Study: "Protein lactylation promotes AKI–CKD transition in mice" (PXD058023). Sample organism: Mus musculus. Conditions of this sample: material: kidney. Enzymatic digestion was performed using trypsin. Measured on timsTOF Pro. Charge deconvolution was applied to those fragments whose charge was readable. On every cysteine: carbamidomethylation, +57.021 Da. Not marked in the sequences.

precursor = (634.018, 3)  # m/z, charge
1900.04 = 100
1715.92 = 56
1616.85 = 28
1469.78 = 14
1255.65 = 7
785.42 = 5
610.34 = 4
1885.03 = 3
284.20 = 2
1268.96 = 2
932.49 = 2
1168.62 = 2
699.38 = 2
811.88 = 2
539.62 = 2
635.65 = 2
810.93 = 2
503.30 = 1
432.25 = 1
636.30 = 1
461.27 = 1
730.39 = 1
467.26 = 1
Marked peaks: 1900.04 -> prec | 1715.92 -> y15 | 1616.85 -> y14 | 1469.78 -> y13 | 1255.65 -> y12 | 785.42 -> y8 | 284.20 -> b3 | 932.49 -> y9 | 1168.62 -> y11 | 699.38 -> b12^2 | 539.62 -> y14^3 | 503.30 -> y5 | 432.25 -> y4 | 461.27 -> int VFK[hydroxyisobutyryl]
Best match: ALVFK[hydroxyisobutyryl]SVHFPGQAVGTR, probable
Monoisotopic mass: 1899.0367 Da
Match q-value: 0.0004
Protein match: Glutamine--fructose-6-phosphate aminotransferase [isomerizing] 1 (Gfpt1, P47856)
Protein's organism: Mus musculus
Measured neutral mass: 1899.032 Da
Cleavage: one end was not made by the enzyme
Stretches of unproven order: A1-L2, V7-H8, P10-Q12, V14-R17